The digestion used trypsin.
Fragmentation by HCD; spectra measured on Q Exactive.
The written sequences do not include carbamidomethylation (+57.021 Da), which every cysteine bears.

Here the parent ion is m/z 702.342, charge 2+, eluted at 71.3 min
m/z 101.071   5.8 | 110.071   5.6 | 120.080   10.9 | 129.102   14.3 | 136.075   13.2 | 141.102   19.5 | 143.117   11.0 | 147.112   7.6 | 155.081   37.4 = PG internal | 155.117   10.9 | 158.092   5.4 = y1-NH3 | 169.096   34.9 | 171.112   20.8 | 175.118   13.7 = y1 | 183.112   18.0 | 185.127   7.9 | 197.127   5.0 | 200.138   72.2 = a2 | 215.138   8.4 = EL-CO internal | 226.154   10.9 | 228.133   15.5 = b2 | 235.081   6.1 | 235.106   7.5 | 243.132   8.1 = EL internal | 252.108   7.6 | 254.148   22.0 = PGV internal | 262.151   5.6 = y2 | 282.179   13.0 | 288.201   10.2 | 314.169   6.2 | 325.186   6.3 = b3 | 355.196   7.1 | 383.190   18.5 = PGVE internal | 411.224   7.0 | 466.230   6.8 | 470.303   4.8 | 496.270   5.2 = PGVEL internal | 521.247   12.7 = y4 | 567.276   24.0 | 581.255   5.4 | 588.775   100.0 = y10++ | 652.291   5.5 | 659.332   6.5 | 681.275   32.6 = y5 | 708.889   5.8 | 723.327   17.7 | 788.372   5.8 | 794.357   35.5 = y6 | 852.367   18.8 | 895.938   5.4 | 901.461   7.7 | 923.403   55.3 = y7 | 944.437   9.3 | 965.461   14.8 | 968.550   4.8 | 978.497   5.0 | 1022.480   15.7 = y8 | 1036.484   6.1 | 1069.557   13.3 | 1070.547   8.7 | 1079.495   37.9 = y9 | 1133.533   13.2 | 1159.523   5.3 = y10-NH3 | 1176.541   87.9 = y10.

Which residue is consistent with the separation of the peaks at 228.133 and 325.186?
It works out to 97.053, which fits proline (P) (residue mass 97.053).

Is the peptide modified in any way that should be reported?
No, nothing to report.

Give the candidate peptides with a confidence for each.
- NLPGVELCCVSR	very high, 99%
Probable co-eluting peptide: GLVPAIEAADAM[+15.9949]TK, 2+, precursor 701.87. Ions: y1 147.112, b2 171.112, y4 466.230, y5 581.255, y6 652.291, y7 723.327, y8 852.367, y9 965.461